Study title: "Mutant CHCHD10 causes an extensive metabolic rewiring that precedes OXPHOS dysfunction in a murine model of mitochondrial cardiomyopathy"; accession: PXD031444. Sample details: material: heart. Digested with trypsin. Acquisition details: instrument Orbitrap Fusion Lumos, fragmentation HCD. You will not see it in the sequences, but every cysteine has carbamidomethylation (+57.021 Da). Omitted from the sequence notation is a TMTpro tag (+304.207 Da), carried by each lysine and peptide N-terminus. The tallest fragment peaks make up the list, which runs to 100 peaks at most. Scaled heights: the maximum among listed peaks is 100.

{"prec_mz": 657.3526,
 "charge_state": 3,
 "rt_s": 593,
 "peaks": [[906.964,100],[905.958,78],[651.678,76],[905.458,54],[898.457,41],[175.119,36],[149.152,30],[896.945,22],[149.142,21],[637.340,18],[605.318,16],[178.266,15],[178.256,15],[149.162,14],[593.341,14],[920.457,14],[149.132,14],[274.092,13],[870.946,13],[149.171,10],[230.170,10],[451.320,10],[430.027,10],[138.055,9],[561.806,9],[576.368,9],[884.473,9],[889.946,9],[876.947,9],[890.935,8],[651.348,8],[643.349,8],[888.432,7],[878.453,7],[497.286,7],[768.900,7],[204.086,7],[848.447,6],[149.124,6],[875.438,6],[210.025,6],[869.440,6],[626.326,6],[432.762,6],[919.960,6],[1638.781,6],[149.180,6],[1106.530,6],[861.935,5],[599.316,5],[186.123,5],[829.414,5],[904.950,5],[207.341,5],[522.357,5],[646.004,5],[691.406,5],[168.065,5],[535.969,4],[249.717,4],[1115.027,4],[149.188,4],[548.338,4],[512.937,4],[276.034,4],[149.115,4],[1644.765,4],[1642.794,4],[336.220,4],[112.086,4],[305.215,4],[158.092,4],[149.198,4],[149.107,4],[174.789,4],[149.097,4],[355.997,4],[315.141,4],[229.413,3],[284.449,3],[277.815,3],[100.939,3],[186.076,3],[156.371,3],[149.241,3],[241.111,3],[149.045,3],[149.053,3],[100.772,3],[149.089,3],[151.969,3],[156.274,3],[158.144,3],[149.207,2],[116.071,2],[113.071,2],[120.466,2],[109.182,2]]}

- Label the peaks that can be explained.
  y1	175.119
y4^2+	432.762
y5^2+	497.286
y6^2+	561.806
y7^2+	626.326
y9^2+	768.900
y9^3+	512.937
b4	848.447
b6	1106.530
y1-NH3	158.092
b9-NH3^2+	889.946
a3	691.406
precursor-H2O^3+	651.348
precursor-NH3^3+	651.678
R-NH3 immonium	112.086
tag ion	305.215

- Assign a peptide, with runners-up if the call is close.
    EREEEEQKER 95%